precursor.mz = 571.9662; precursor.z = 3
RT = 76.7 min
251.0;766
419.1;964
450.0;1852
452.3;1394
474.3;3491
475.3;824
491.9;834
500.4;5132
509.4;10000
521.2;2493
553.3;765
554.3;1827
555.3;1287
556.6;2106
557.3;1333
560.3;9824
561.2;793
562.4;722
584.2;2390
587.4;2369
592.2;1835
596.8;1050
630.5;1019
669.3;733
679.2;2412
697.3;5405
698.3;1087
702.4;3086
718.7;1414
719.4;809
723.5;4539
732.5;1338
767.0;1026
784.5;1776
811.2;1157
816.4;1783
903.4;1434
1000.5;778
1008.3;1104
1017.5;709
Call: YSWFINSNDITLLK
Probability: 99%
Modified residues: none
Precursor error: -0.4 ppm
Share of listed intensity explained: 67%
Observed mass: 1712.877 Da
Residues whose order the peaks leave open: Y1-S2, W3-F4, T11-L13
Fragment matches: 251.0 (b2+); 419.1 (b3-H2O+); 450.0 (b7++); 452.3 (y8++); 474.3 (y4+); 475.3 (y4+ 13C); 500.4 (y9-H2O++); 509.4 (y9++); 584.2 (b4+); 587.4 (y5+); 630.5 (y11-H2O++); 669.3 (a5+); 679.2 (b5-H2O+); 697.3 (b5+); 698.3 (b5+ 13C); 702.4 (y6+); 723.5 (y12-H2O++); 732.5 (y12++); 767.0 (y13-H2O++); 784.5 (b13++); 811.2 (b6+); 816.4 (y7+); 903.4 (y8+); 1000.5 (y9-NH3+); 1017.5 (y9+)

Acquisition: Proteins were digested with trypsin. Acquisition details: instrument LTQ Orbitrap Velos, fragmentation CID. Fragment m/z values are accurate only to about 0.5.